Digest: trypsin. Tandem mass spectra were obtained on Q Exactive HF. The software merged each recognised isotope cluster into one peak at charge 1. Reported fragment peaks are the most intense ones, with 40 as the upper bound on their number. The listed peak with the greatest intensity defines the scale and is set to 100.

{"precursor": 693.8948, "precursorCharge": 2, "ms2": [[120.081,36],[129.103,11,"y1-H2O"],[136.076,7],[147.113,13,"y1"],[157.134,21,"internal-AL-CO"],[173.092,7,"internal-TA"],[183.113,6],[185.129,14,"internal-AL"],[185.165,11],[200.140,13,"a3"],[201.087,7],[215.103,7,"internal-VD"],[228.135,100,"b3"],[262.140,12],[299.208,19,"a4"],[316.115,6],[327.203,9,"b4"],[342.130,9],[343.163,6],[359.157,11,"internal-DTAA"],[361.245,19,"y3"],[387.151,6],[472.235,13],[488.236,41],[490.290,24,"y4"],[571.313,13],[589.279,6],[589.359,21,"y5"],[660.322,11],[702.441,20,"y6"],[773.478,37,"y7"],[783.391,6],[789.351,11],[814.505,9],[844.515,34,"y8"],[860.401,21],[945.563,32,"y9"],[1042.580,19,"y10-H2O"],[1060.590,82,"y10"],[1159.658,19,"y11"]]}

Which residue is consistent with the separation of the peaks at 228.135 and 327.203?
The two peaks differ by 99.068; this matches valine (V), residue mass 99.068.

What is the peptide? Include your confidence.
GGLVDTAALVETLK
Confidence in the match: 99%

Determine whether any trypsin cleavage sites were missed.
None.

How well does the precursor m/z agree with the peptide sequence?
The m/z should be 693.8956 in theory, so the error is -1.1 ppm.

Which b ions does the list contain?
b3 and b4.